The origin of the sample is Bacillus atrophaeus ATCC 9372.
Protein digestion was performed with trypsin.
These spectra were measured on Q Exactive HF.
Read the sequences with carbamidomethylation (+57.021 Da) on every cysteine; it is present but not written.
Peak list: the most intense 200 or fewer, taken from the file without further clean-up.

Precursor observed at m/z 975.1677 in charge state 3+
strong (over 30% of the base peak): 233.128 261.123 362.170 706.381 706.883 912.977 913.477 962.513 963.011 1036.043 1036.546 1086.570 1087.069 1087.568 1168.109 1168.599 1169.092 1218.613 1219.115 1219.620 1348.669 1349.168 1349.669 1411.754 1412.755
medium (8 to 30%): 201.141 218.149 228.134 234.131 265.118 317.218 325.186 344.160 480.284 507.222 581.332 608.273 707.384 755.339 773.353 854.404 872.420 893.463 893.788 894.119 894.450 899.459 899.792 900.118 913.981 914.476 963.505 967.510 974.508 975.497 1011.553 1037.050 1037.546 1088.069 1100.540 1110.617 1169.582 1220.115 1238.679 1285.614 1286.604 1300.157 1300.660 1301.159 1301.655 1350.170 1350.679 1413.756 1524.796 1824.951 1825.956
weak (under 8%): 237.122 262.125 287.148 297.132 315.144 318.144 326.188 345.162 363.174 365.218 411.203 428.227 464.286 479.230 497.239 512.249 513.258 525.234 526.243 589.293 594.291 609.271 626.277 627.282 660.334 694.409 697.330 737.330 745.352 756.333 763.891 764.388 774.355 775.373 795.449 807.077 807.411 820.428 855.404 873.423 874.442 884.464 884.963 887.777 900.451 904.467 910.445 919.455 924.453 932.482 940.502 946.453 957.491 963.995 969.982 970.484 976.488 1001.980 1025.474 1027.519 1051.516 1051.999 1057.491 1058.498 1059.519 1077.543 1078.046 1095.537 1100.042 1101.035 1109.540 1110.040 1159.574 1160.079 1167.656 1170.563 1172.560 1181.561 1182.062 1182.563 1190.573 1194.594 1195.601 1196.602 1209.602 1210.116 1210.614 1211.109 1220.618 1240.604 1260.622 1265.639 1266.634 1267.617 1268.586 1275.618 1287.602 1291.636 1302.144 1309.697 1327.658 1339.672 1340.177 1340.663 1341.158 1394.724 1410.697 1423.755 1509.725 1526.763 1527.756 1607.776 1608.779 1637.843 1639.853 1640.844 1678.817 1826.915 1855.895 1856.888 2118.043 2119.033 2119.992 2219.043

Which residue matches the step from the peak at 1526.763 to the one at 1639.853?
The residue matching the gap of 113.090 is leucine or isoleucine (L/I), residue mass 113.084.

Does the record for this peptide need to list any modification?
No, nothing to report.

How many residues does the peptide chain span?
25 residues in total.

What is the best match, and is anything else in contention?
#1 NLPYTYTFVGQLDPFRSETLTYVAK, almost certain, 99%

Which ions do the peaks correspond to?
218.149 y2, 228.134 b2, 233.128 int PY-CO, 234.131 int PY-CO M+1, 237.122 int YT-CO, 261.123 int PY, 262.125 int PY M+1, 265.118 int YT, 317.218 y3, 325.186 b3, 326.188 b3 M+1, 344.160 int PYT-H2O, 345.162 int PYT-H2O M+1, 362.170 int PYT, 363.174 int PYT M+1, 480.284 y4, 525.234 int PYTY, 581.332 y5, 589.293 b5, 626.277 int PYTYT, 627.282 int PYTYT M+1, 694.409 y6, 706.381 y12++, 706.883 y12++ M+1, 707.384 y12++ M+2, 763.891 y13++, 764.388 y13++ M+1, 773.353 int PYTYTF, 774.355 int PYTYTF M+1, 795.449 y7, 820.428 y14++, 884.464 y15++, 884.963 y15++ M+1, 899.459 y23+++, 899.792 y23+++ M+1, 904.467 y16-NH3++, 912.977 y16++, 913.477 y16++ M+1, 913.981 y16++ M+2, 914.476 y16++ M+3, 962.513 y17++, 963.011 y17++ M+1, 963.505 y17++ M+2, 1027.519 y18-NH3++, 1036.043 y18++, 1036.546 y18++ M+1, 1037.050 y18++ M+2, 1037.546 y18++ M+3, 1086.570 y19++, 1087.069 y19++ M+1, 1087.568 y19++ M+2, 1088.069 y19++ M+3, 1159.574 y20-NH3++, 1160.079 y20-NH3++ M+1, 1168.109 y20++, 1209.602 y21-H2O++, 1210.116 y21-NH3++, 1210.614 y21-NH3++ M+1, 1211.109 y21-NH3++ M+2, 1218.613 y21++, 1219.115 y21++ M+1, 1219.620 y21++ M+2, 1220.115 y21++ M+3, 1267.617 b11-NH3, 1291.636 y22-NH3++, 1300.157 y22++, 1300.660 y22++ M+1, 1301.159 y22++ M+2, 1301.655 y22++ M+3, 1339.672 y23-H2O++, 1340.177 y23-H2O++ M+1, 1348.669 y23++, 1349.168 y23++ M+1, 1349.669 y23++ M+2, 1350.170 y23++ M+3, 1394.724 y12-NH3, 1411.754 y12, 1412.755 y12 M+1, 1413.756 y12 M+2, 1526.763 y13, 1527.756 y13 M+1, 1639.853 y14, 1640.844 y14 M+1, 1824.951 y16, 1825.956 y16 M+1